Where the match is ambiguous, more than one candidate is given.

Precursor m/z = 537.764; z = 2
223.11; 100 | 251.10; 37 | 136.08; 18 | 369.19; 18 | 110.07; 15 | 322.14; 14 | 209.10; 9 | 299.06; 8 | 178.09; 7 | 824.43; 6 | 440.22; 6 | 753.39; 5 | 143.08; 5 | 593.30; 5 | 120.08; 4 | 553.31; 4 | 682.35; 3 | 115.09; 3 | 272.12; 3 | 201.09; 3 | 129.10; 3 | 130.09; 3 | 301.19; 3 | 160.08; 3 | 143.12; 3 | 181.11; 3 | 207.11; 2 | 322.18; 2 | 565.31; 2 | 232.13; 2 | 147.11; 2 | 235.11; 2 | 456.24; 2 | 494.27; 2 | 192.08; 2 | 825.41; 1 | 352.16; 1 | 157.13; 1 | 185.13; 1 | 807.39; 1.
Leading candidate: SYAAEIAHNV [0.99]
Mods: none
Formula: C47H71N13O16
Calculated mass: 1073.5142 Da
Matched intensity: 84%
Backbone bonds with an ion: 7 of 9
Source protein: Ribosomal 60S subunit protein L32 (DASC09_011300, A0AAV5QFT0)
Protein positions: 92-101
Order not fixed by the main ion series: S1-Y2, N9-V10
Assignments:
  110.07 Imm-H
  115.09 int(AA-CO)
  136.08 Imm-Y
  143.08 int(AA)
  157.13 int(IA-CO)
  181.11 int(AH-CO)
  185.13 int(IA)
  201.09 int(AE)
  207.11 int(YA-CO)
  209.10 int(AH)
  223.11 a2
  232.13 y2
  235.11 int(YA)
  251.10 b2
  272.12 int(AAE)
  322.14 b3
  322.18 int(IAH)
  352.16 y3-NH3
  369.19 y3
  440.22 y4
  553.31 y5
  682.35 y6
  753.39 y7
  824.43 y8

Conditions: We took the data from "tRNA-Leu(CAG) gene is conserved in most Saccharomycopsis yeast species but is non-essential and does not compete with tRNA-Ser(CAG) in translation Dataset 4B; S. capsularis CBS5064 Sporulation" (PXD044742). Sample origin: Saccharomycopsis capsularis. Recorded for this sample: strain: CBS 5064; material: cells; treatment: sporulation conditions; medium: YM agar; time: 24 days at 25 °C. Digestion enzyme: trypsin. Mass spectrometer used: Q Exactive. The software merged each recognised isotope cluster into one peak at charge 1.